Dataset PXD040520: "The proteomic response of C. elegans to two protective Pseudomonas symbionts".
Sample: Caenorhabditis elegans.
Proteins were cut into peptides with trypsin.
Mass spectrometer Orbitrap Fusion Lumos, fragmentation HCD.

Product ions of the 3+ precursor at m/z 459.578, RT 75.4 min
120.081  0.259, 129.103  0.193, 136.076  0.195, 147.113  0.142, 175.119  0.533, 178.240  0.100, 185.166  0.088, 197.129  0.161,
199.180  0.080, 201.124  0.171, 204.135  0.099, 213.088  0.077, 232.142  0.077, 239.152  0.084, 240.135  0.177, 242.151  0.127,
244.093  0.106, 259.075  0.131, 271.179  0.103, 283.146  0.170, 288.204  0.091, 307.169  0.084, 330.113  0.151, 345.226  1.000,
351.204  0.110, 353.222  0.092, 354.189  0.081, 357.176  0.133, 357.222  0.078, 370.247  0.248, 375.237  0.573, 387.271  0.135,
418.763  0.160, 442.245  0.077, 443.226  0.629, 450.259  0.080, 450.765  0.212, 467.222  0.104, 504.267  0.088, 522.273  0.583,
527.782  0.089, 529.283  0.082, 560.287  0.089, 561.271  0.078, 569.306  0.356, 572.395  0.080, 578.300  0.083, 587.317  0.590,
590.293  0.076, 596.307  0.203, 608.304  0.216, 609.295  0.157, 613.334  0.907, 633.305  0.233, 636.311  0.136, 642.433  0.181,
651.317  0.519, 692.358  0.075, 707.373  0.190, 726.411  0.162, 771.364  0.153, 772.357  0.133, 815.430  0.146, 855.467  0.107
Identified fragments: 175.12 y1, 288.20 y2, 375.24 y3, 522.27 y4, 651.32 y5, 370.25 b3, 613.33 b5, 307.17 b5²⁺, 726.41 b6, 855.47 b7, 271.18 y2-NH3, 357.22 y3-H2O, 504.27 y4-H2O, 587.32 y5-CH4SO, 633.31 y5-H2O, 815.43 y7-CH4SO, 239.15 b2-H2O, 240.14 b2-NH3, 120.08 b2-H2O²⁺, 353.22 b3-NH3, 596.31 b5-NH3, 357.18 int IQD
Interpretation: KQIQDLEM(+15.99)SLR
Confidence in the match: 0.99
Other candidates: none close
PTMs: oxidation on M8
Explained intensity: 47%
Backbone bonds with an ion: 7 of 10
Protein: Myosin-4 (unc-54, P02566)
Species: Caenorhabditis elegans
Neutral mass: 1375.712 Da
Order taken from the database: K1-I3, Q4-D5